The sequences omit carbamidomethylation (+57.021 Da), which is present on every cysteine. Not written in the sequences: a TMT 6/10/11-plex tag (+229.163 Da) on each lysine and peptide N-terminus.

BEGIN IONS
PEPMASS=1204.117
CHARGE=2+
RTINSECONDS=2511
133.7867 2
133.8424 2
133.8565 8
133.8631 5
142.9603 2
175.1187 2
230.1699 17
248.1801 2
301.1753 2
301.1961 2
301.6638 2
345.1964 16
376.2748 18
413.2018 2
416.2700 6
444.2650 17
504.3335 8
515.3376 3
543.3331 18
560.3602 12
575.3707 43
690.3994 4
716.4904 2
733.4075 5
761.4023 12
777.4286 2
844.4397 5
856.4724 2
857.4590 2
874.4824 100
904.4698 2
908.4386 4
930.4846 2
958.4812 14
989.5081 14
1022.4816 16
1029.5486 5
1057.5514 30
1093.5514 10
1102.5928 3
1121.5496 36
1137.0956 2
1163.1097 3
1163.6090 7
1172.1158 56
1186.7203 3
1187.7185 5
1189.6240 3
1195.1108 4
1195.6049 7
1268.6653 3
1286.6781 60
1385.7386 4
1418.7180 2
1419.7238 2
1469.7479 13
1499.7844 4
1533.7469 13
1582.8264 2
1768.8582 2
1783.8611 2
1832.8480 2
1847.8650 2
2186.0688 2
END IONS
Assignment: DVVW[+31.9898]M[+15.9949]NVPSIDPSDAQK
Confidence in the match: very likely
Monoisotopic mass: 2406.2143 Da; Intensity explained: 88%; Bonds covered: 16 of 16; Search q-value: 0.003; Neutral mass: 2406.219 Da; Residues whose order the peaks leave open: none
Ion assignments:
- y1, 376.27
- y2, 504.33
- y3, 575.37
- y4, 690.40
- y5, 777.43
- y6, 874.48
- y7, 989.51
- y8, 1102.59
- y9, 1189.62
- y10, 1286.68
- y11, 1385.74
- y12, 1499.78
- b1, 345.20
- b2, 444.27
- b3, 543.33
- b4, 761.40
- b5, 908.44
- b6, 1022.48
- b7, 1121.55
- b10, 1418.72
- b11, 1533.75
- b14, 1832.85
- y6-H2O, 856.47
- y6-NH3, 857.46
- y10-H2O, 1268.67
- y13-CH4SO, 1582.83
- y14-NH3, 1847.87
- b5-CH4SO, 844.44
- b6-CH4SO, 958.48
- b7-CH4SO, 1057.55
- b11-CH4SO, 1469.75
- b14-CH4SO, 1768.86
- a2, 416.27
- a3, 515.34
- a4, 733.41
- a7, 1093.55
- precursor-CH4SO^2+, 1172.12
- precursor-H2O^2+, 1195.11
- precursor-NH3^2+, 1195.60
- int PSID, 413.20
- cleaved tag, 230.17
- b10 iso1, 1419.72

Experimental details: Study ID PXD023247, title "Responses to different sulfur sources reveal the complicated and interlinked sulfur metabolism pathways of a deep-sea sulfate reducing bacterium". Sampled organism(s): Oceanidesulfovibrio marinus. Conditions of this sample: run type: fraction series; strain: CS1; material: cells. Enzymatic digestion was performed using trypsin. Instrument: Q Exactive Plus (fragmentation by HCD).